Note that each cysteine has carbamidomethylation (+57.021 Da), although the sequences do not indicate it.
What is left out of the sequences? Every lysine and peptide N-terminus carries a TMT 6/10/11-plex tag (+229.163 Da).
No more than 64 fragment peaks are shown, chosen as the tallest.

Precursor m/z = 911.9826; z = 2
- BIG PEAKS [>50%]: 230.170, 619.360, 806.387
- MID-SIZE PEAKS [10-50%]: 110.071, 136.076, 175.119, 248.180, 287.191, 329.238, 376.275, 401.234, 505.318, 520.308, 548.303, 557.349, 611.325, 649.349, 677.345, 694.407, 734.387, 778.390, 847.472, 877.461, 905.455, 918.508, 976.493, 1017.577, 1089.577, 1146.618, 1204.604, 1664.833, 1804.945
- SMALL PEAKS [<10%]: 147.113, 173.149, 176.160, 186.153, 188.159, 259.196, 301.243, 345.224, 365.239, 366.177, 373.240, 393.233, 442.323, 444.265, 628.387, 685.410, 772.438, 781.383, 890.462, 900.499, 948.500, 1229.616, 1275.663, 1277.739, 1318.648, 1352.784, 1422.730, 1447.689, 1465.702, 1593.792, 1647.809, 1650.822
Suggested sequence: GNFEEVAIDNEK [0.99]
Calculated monoisotopic mass: 1821.9514 Da
Intensity explained: 68%
Cleavages seen: 11 of 11
Observed mass: 1821.951 Da
Cleavage: one end was not made by the enzyme
Fragment annotation: 376.275 -> y1+, 505.318 -> y2+, 619.360 -> y3+, 734.387 -> y4+, 847.472 -> y5+, 918.508 -> y6+, 1017.577 -> y7+, 1146.618 -> y8+, 1275.663 -> y9+, 1422.730 -> y10+, 287.191 -> b1+, 401.234 -> b2+, 548.303 -> b3+, 677.345 -> b4+, 806.387 -> b5+, 905.455 -> b6+, 976.493 -> b7+, 1089.577 -> b8+, 1204.604 -> b9+, 1318.648 -> b10+, 1447.689 -> b11+, 900.499 -> y6-H2O+, 259.196 -> a1+, 373.240 -> a2+, 520.308 -> a3+, 649.349 -> a4+, 778.390 -> a5+, 877.461 -> a6+, 948.500 -> a7+, 230.170 -> whole tag

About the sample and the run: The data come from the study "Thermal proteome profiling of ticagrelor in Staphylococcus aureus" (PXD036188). Sample: Staphylococcus aureus. Recorded for this sample: tmt mix: ticagrelor doses and temperatures (2D thermal proteome profiling). Cleaved with trypsin. MS/MS acquired on Q Exactive.